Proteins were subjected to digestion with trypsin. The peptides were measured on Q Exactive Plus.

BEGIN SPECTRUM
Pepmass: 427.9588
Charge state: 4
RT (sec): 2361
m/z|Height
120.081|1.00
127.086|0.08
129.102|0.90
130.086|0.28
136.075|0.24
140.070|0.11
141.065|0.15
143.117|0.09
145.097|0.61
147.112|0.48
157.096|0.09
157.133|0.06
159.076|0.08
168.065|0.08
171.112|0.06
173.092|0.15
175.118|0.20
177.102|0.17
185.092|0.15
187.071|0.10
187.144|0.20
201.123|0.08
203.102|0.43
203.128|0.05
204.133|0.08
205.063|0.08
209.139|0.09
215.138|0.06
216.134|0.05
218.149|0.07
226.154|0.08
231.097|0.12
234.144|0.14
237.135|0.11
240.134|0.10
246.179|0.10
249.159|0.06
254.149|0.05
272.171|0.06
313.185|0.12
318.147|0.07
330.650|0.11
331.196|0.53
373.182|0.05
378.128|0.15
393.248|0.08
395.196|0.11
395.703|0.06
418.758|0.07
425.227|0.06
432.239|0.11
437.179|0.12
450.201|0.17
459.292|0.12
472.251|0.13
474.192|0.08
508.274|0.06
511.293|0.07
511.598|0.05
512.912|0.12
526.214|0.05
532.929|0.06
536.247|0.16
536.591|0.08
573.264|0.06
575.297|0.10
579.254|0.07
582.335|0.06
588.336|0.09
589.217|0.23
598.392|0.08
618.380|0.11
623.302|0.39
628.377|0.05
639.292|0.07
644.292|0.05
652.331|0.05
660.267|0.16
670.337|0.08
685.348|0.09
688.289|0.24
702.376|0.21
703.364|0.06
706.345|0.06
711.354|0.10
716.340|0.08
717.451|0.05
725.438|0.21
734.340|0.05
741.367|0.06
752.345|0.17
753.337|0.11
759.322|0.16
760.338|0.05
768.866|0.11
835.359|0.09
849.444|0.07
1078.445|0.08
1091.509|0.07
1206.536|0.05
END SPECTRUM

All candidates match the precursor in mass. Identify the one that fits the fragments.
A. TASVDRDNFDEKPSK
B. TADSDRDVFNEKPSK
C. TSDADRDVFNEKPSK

B, which is TADSDRDVFNEKPSK. Matches (b and y ions) = 11 for A, 13 for B and 10 for C.

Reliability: confident
Annotation: 147.112 [y1], 234.144 [y2], 331.196 [y3], 459.292 [y4], 588.336 [y5], 702.376 [y6], 849.444 [y7], 425.227 [y7++], 711.354 [y12++], 768.866 [y13++], 512.912 [y13+++], 536.591 [y14+++], 173.092 [b2], 129.102 [y1-H2O], 130.086 [y1-NH3], 216.134 [y2-H2O], 313.185 [y3-H2O], 157.096 [y3-H2O++], 685.348 [y6-NH3], 145.097 [a2], 474.192 [internal DSDR], 120.081 [imm. F]
Probably co-isolated: TEDDFVK [z=2] - 231.097 [b2], 246.179 [y2], 393.248 [y3], 508.274 [y4], 623.302 [y5], 752.345 [y6]